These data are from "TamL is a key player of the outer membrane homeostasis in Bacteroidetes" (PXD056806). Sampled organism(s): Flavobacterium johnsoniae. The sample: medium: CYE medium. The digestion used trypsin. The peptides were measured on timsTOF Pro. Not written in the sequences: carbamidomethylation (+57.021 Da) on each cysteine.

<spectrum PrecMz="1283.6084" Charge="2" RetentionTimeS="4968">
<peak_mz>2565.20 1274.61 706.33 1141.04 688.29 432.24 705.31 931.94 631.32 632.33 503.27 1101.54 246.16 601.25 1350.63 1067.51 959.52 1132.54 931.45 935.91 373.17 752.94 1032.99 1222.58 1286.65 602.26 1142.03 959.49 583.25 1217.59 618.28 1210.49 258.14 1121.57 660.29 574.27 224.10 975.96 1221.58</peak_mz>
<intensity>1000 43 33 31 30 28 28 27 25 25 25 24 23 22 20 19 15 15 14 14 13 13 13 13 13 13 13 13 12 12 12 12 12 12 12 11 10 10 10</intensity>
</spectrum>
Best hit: DGIFANSPWIDEN(+0.98)FNTIQAWAR
ID confidence: 80%
Also possible: DGIFANSPWIDENFN(+0.98)TIQAWAR (prob. 10%)
Matched peaks (best match): 246.16 [y2+], 258.14 [a3+], 432.24 [y3+], 503.27 [y4+], 601.25 [b6-NH3+], 618.28 [b6+], 631.32 [y5+], 688.29 [b7-NH3+], 705.31 [b7+], 931.45 [y15++], 959.52 [y8+], 1067.51 [y18++], 1101.54 [b10+], 1132.54 [y19-NH3++], 1141.04 [y19++], 1217.59 [y21-NH3++], 1221.58 [y10+], 1222.58 [y10+ isotope], 1274.61 [precursor-H2O++], 1350.63 [y11+]